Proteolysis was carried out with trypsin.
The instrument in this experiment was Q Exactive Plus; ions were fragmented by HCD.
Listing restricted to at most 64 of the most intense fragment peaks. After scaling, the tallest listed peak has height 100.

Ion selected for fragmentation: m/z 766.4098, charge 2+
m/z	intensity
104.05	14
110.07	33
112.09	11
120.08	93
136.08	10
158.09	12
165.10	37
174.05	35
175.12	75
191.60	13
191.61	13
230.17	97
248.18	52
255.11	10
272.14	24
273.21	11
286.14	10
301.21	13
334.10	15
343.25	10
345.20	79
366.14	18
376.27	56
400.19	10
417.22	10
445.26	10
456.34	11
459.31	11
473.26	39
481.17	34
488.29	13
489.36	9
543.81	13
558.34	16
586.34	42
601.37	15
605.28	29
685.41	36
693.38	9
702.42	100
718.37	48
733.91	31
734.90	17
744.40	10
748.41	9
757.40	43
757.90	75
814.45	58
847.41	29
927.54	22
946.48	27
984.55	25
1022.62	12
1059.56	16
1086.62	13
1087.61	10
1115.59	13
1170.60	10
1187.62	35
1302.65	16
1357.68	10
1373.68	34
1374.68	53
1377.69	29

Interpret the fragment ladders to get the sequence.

For precursor m/z 766.4098 and charge 2+: neutral mass 1530.805 Da.

y series read C-terminus first; origin at water plus a proton (19.018):
y1 175.12: +156.10 = R
y(n) 417.22: +242.10 = perhaps N + Q (order unknown)
y(n) 605.28: +188.06 = perhaps G + M, or S + T (order unknown)
y(n) 718.37: +113.09 = L/I
y(n) 847.41: +129.04 = E
y(n) 946.48: +99.07 = V
y(n) 1059.56: +113.08 = L/I
y(n) 1187.62: +128.06 = Q
From the last y ion to the intact peptide (MH+): 344.19 = D with the terminal +229.16

The b series is read from the N-terminus and starts from a proton (1.007):
b1 345.20: +344.19 = D with the terminal +229.16
b2 473.26: +128.06 = Q
b3 586.34: +113.08 = L/I
b4 685.41: +99.07 = V
b5 814.45: +129.04 = E
b6 927.54: +113.09 = L/I
b7 984.55: +57.01 = G
b8 1115.59: +131.04 = M

From these steps alone: [+229.1629]-DQLVELGM[gap 242.10]R. Any L could be I.

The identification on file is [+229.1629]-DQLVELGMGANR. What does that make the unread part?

The gap of 242.10 is GAN, calculated 242.102.
Peptide mass: 1530.803 Da (calculated).

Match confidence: 0.99
Peaks accounted for: {"104.05": "immonium M", "112.09": "immonium R-NH3", "158.09": "y1-NH3", "175.12": "y1", "230.17": "intact tag", "272.14": "y2-NH3", "345.20": "b1", "400.19": "y4-NH3", "417.22": "y4", "445.26": "a2", "473.26": "b2", "558.34": "a3", "586.34": "b3", "605.28": "y6", "685.41": "b4", "718.37": "y7", "757.40": "p-H2O^2", "757.90": "p-NH3^2", "814.45": "b5", "847.41": "y8", "927.54": "b6", "946.48": "y9", "984.55": "b7", "1059.56": "y10", "1115.59": "b8", "1170.60": "y11-NH3", "1187.62": "y11"}